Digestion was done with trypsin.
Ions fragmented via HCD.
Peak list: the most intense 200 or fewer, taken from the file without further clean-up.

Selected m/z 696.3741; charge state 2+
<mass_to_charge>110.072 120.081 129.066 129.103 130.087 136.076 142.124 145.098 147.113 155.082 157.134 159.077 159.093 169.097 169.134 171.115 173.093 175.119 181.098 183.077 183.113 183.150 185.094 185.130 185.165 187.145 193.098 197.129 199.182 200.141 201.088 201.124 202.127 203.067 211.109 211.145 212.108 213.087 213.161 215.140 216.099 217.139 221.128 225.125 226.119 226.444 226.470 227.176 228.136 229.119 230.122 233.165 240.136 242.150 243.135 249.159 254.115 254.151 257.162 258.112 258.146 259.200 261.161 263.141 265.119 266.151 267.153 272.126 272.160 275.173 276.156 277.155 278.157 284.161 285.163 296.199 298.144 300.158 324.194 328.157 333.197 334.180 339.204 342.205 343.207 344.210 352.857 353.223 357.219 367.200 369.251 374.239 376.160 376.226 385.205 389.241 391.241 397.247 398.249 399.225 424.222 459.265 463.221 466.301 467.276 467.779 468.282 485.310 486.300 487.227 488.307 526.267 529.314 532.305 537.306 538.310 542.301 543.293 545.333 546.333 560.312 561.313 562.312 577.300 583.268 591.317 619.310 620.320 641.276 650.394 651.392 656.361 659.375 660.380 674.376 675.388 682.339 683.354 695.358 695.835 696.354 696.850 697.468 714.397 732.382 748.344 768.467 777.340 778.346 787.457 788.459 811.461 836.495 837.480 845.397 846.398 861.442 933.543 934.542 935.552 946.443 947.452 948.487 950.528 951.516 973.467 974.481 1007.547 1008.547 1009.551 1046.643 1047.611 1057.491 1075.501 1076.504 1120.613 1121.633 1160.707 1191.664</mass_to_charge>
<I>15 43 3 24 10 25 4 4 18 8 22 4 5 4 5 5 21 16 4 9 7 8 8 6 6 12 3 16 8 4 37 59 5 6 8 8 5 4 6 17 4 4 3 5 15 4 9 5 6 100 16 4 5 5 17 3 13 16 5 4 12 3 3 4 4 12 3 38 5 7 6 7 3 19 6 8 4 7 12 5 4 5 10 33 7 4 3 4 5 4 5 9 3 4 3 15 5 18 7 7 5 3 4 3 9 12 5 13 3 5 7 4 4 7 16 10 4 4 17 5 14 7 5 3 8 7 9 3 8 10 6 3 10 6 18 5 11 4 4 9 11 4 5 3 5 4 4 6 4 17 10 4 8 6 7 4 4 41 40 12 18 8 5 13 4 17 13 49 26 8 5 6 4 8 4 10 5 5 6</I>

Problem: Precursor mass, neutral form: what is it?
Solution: In daltons, 1390.734, from (m/z − 1.00728) × 2.

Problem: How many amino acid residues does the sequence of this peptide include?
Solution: Peptide length = 13 residues.

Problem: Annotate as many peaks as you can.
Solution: 129.10 -> y1-H2O | 130.09 -> y1-NH3 | 136.08 -> Y immonium | 147.11 -> y1 | 173.09 -> a2 | 183.08 -> b2-H2O | 201.09 -> b2 | 242.15 -> int(AIG) | 254.12 -> b3-H2O | 258.15 -> y2-H2O | 272.13 -> b3 | 276.16 -> y2 | 300.16 -> int(LEG) | 324.19 -> int(VIE-H2O) | 334.18 -> int(IGY) | 342.21 -> int(VIE) | 343.21 -> int(VIE) 13C | 367.20 -> b4-H2O | 385.21 -> b4 | 389.24 -> y3 | 399.23 -> int(LEGV) | 424.22 -> b5-H2O | 463.22 -> int(GYLE) | 488.31 -> y4 | 545.33 -> y5 | 546.33 -> y5 13C | 656.36 -> y6-H2O | 674.38 -> y6 | 787.46 -> y7 | 788.46 -> y7 13C | 950.53 -> y8 | 1007.55 -> y9 | 1008.55 -> y9 13C | 1009.55 -> y9 13C2 | 1120.61 -> y10 | 1191.66 -> y11

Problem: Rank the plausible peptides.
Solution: EAAIGYLEGVIEK
ID confidence: 99%